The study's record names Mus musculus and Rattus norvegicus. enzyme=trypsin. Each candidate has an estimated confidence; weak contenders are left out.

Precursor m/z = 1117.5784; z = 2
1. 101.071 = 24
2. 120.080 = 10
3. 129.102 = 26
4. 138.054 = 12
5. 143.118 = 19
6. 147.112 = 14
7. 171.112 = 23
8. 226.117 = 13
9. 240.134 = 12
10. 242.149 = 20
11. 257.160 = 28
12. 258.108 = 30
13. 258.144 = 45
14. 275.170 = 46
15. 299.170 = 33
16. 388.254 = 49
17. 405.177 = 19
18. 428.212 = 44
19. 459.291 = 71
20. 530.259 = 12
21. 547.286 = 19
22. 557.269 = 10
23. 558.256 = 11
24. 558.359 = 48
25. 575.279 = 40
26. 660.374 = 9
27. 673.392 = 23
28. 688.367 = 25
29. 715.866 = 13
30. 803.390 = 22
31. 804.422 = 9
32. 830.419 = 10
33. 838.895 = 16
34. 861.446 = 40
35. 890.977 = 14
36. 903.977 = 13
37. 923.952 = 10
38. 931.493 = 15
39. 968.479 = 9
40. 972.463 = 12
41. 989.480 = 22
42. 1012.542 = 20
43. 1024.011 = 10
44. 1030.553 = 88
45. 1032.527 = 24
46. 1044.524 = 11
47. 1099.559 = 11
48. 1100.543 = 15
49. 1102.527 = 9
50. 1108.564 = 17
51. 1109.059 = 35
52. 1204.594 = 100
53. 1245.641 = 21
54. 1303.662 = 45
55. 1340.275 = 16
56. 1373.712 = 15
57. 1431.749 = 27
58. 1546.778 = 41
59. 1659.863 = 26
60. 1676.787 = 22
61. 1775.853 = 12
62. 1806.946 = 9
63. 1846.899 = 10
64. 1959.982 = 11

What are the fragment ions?
101.071: immonium Q | 120.080: immonium F | 129.102: y1-H2O | 143.118: a2 | 147.112: y1 | 171.112: b2 | 242.149: internal IQ | 257.160: y2-H2O | 258.108: internal QE | 258.144: y2-NH3 | 275.170: y2 | 299.170: b3 | 388.254: y3 | 405.177: internal QEF | 428.212: b4 | 459.291: y4 | 547.286: a5 | 557.269: b5-H2O | 558.256: b5-NH3 | 558.359: y5 | 575.279: b5 | 660.374: a6 | 673.392: y6 | 688.367: b6 | 715.866: b13^2+ | 803.390: b7 | 804.422: y7 | 838.895: b15^2+ | 861.446: y8 | 903.977: y16^2+ | 923.952: b17^2+ | 931.493: b8 | 968.479: y17^2+ | 972.463: y9-NH3 | 1012.542: b9-H2O | 1024.011: y18-NH3^2+ | 1030.553: b9 | 1032.527: y18^2+ | 1044.524: b19^2+ | 1099.559: b10-H2O | 1100.543: b10-NH3 | 1108.564: precursor-H2O^2+ | 1109.059: precursor-NH3^2+ | 1204.594: y11 | 1245.641: b11 | 1303.662: y12 | 1373.712: b12 | 1431.749: y13 | 1546.778: y14 | 1659.863: y15 | 1676.787: b15 | 1775.853: b16 | 1806.946: y16 | 1846.899: b17 | 1959.982: b18

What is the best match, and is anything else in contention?
GIQEFLDKVSQQGMDVALQK (firm)